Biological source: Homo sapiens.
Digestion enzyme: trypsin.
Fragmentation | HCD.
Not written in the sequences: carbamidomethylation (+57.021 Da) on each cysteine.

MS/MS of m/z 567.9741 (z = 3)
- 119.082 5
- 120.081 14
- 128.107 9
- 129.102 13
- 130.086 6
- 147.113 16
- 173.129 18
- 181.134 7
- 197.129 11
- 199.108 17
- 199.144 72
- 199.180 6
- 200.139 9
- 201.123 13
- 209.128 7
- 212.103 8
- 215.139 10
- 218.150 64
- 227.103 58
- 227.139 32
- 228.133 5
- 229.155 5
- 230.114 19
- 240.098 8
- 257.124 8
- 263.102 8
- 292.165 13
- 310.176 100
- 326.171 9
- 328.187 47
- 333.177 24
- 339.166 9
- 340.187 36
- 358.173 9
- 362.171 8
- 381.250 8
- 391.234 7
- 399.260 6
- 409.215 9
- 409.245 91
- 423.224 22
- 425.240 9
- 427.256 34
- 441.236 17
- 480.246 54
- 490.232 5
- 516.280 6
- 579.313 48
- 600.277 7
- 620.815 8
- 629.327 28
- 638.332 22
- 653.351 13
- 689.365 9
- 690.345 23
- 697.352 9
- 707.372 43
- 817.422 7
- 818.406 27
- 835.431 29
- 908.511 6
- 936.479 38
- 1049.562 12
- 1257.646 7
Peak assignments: 310.176 [b3-H2O] | 409.245 [b4-H2O] | 199.144 [a2] | 218.150 [y2] | 227.103 [int(PE)] | 480.246 [y4] | 579.313 [y5] | 328.187 [b3] | 707.372 [y6] | 936.479 [y8] | 340.187 [int(PEL)] | 427.256 [b4] | 227.139 [b2] | 835.431 [y7] | 629.327 [y11-H2O++] | 818.406 [y7-NH3] | 333.177 [y3] | 690.345 [y6-NH3] | 638.332 [y11++] | 230.114 [int(TQ)] | 199.108 [int(PE-CO)] | 441.236 [int(PELT)] | 147.113 [y1] | 120.081 [immonium F] | 653.351 [b6] | 129.102 [y1-H2O] | 201.123 [y2-NH3] | 1049.562 [y9] | 197.129 [int(VP)] | 215.139 [int(LT)] | 326.171 [int(VPE)] | 689.365 [y6-H2O] | 409.215 [y7-H2O++] | 358.173 [int(TQQ)] | 697.352 [int(PELTQQ)] | 200.139 [y2-H2O] | 263.102 [int(FD)] | 212.103 [int(TQ-H2O)] | 257.124 [int(QQ)] | 362.171 [int(VFD)] | 209.128 [b2-H2O] | 1257.646 [y11-H2O] | 817.422 [y7-H2O] | 130.086 [y1-NH3] | 399.260 [a4] | 516.280 [y9-H2O++] | 228.133 [int(QV)] | 490.232 [int(QVFD)]
Plausible peptides:
1. [+42.0106]-ALTVPELTQQVFDAK, probability 99%
PTMs: acetylation on the N-terminus
Molecular formula: C77H124N18O25
Backbone bonds with an ion: 12 of 14
Source protein: Tubulin beta chain (TUBB, P07437)
Position in protein: 283-297
Neutral mass: 1700.900 Da
Order not fixed by the main ion series: A1-L2, P5-E6